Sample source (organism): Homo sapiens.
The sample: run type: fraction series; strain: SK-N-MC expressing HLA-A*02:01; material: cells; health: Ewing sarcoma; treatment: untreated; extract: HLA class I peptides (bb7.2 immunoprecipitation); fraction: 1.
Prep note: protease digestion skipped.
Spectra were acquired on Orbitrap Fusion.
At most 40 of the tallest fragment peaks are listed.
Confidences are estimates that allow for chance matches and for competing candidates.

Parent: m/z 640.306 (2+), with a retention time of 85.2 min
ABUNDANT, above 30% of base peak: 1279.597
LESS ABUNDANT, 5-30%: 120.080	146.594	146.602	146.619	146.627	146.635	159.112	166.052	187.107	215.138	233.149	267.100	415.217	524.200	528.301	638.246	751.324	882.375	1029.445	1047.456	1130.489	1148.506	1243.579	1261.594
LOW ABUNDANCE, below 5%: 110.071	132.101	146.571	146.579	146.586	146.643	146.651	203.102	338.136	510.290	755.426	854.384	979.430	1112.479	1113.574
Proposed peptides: {"ELM(ox)EHPFFTL": "60%", "anything else": "40%"}
Fragment assignments: 110.071 = immonium H; 120.080 = immonium F; 132.101 = y1; 215.138 = a2; 233.149 = y2; 882.375 = b7-H2O; 1029.445 = b8-H2O; 1047.456 = b8; 1130.489 = b9-H2O; 1148.506 = b9; 1279.597 = p
Likely interfering peptide: SVIDIINGEATM(ox) [z=2] - 166.052 = y1; 187.107 = b2; 267.100 = y2; 338.136 = y3; 415.217 = b4; 524.200 = y5; 528.301 = b5; 638.246 = y6; 751.324 = y7; 755.426 = b7; 1113.574 = b11